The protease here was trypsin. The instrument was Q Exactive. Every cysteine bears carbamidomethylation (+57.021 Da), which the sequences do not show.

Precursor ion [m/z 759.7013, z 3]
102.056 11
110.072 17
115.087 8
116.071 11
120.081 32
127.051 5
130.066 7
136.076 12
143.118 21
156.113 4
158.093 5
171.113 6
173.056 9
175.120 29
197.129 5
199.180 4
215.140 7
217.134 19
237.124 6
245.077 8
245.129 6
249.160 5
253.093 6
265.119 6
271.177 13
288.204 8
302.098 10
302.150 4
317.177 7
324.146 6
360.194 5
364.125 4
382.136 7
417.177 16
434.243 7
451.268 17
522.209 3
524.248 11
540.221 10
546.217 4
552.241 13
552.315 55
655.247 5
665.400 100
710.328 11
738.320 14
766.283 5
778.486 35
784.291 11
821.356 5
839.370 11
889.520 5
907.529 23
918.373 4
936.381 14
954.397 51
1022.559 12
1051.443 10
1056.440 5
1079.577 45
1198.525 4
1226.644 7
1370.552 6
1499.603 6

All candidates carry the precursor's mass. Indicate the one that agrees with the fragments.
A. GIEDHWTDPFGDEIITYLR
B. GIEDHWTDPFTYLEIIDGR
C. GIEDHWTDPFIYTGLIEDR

A, peptide GIEDHWTDPFGDEIITYLR.

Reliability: 0.99
Labelled peaks: y5 (665.400), y4 (552.315), b8 (954.397), y9 (1079.577), y6 (778.486), F immonium (120.081), y1 (175.120), y7 (907.529), a2 (143.118), internal-PF-CO (217.134), y3 (451.268), H immonium (110.072), internal-DPFG (417.177), b8-H2O (936.381), b6 (738.320), b5 (552.241), y2-NH3 (271.177), Y immonium (136.076), y8 (1022.559), a5 (524.248), a6 (710.328), b7 (839.370), E immonium (102.056), internal-DHWT (540.221), b9 (1051.443), internal-GDE (302.098), internal-GD (173.056), internal-ED (245.077), y2 (288.204), internal-IT (215.140), internal-EDH (382.136), y10 (1226.644), y3-NH3 (434.243), internal-PF (245.129), b13 (1499.603), internal-TY (265.119), internal-TY-CO (237.124), b2 (171.113), internal-HW (324.146), b12 (1370.552), internal-DH (253.093), internal-IT-H2O (197.129), y7-H2O (889.520), y1-NH3 (158.093), b7-H2O (821.356), internal-PFGDE (546.217), internal-PFG (302.150), b10 (1198.525), internal-EDH-H2O (364.125)